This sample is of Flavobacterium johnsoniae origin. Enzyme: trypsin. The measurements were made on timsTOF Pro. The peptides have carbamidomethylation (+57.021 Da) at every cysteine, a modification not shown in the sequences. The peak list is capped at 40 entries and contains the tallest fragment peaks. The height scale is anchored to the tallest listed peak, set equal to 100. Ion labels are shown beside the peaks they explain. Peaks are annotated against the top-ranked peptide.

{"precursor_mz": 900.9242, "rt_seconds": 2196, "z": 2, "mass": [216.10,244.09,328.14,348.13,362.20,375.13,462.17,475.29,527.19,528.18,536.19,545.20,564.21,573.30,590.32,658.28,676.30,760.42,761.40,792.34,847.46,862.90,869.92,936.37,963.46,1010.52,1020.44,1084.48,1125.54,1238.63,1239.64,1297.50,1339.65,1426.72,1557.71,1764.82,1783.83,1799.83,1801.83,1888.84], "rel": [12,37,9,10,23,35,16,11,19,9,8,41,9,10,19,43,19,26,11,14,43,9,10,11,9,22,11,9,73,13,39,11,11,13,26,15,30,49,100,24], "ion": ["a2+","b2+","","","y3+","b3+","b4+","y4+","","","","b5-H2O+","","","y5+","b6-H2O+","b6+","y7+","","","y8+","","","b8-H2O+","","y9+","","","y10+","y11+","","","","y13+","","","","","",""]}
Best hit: NEMSTIDYSGLDISQK
Confidence in the match: 99%
Chemical formula: C75H121N19O30S; Calculated monoisotopic mass: 1799.8247 Da; Mass error: +5.1 ppm; Matched intensity: 50%; Protein match: Methyltransferase type 12 (Fjoh_0321, A5FN55); Location: 73-88; Order not shown by the fragments: N1-E2, G10-L11, S14-K16